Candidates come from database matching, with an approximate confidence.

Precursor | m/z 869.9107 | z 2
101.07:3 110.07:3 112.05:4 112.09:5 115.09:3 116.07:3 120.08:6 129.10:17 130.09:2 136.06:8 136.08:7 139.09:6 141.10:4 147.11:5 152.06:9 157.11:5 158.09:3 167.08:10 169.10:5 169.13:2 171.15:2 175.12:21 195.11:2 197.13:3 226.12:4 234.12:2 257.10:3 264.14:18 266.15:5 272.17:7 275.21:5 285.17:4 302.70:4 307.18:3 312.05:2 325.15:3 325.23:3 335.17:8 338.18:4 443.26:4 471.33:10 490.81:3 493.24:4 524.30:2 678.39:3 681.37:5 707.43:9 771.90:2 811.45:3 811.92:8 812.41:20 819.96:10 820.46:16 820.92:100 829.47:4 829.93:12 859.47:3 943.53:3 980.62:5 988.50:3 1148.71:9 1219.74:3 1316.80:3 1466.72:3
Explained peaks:
imm R-NH3 112.09
y1-H2O 157.11
y1-NH3 158.09
y1 175.12
b5-H3PO4 524.30
prec-H3PO4^2 820.92
y8 859.47
y9 988.50
b14-H3PO4 1466.72
Assignment: RANLS(ph)EESLAANVER (probable)
Modified residues: phosphorylation on S5 | Monoisotopic mass: 1737.8047 Da | Mass error: +1.2 ppm | Matched intensity: 32% | From protein: 60S ribosomal protein L13 (un-25, Q7S709) | Location: 101-115 | Protein's organism: Neurospora crassa | Measured neutral mass: 1737.807 Da | Residues the ladder does not order: R1-E6, S8-E14

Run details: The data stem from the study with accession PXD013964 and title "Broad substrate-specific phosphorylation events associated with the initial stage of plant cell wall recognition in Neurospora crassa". The biological material was derived from Neurospora crassa. The sample: strain: FGSC 2489; genotype: wild type; medium: Vogel's salts, pre-grown on 2% sucrose; treatment: D-xylose; dose: 2 mM; time: 2 minute; extract: IMAC phosphopeptide enrichment. Cleaved with trypsin. The instrument used was Q Exactive.